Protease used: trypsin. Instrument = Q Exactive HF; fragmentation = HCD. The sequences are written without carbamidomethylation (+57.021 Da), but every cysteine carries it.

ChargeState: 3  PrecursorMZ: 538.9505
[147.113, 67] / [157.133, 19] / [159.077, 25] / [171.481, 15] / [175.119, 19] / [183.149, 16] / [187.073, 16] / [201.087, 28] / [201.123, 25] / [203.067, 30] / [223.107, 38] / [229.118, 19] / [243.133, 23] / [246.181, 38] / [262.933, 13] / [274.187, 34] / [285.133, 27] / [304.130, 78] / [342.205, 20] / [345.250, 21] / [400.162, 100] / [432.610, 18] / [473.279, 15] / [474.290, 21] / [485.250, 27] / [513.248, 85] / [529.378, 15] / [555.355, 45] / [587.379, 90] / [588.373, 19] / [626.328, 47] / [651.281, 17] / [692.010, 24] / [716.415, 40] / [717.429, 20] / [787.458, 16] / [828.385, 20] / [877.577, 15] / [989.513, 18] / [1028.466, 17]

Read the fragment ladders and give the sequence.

The precursor ion at m/z 538.9505 carries charge 3+, so its neutral mass is 1613.830 Da.

The y ladder begins at 19.018 (water plus a proton) and is read from the C-terminus:
y1 147.113: +128.095 = K
y2 246.181: +99.068 = V
y3 345.250: +99.069 = V
y4 474.290: +129.040 = E
y5 587.379: +113.089 = L/I
y6 716.415: +129.036 = E
y7 787.458: +71.043 = A
y9 989.513: +202.055 = perhaps D + S (order unknown)
The whole peptide (MH+) lies 625.32 above the last y ion, matching an unassigned stretch

b series (read from the N-terminus; start 1.007, a proton):
b2 285.133: +284.126 = perhaps F + H (order unknown)
b3 400.162: +115.029 = D
b4 513.248: +113.086 = L/I
b5 626.328: +113.080 = L/I
b7 828.385: +202.057 = perhaps D + S (order unknown)
b9 1028.466: +200.081 = perhaps A + E (order unknown)

Putting the steps together: [284.126]DLL[202.057]AELEVVK. This is not a full sequence. Read L as L or I.

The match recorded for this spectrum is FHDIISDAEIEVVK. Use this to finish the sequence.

- FH: calculated 284.127, observed 284.126
- SD: calculated 202.059, observed 202.057
Whole peptide: calculated 1613.830 Da, measured 1613.830.

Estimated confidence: firm, 99%
Ions assigned: 147.11 y_1; 159.08 internal DA-CO; 187.07 internal DA; 201.09 internal AE; 201.12 internal IS; 203.07 internal SD; 229.12 internal DI; 243.13 internal EI; 246.18 y_2; 285.13 b_2; 342.21 internal DII; 345.25 y_3; 400.16 b_3; 474.29 y_4; 485.25 a_4; 513.25 b_4; 587.38 y_5; 626.33 b_5; 716.42 y_6; 787.46 y_7; 828.39 b_7; 989.51 y_9; 1028.47 b_9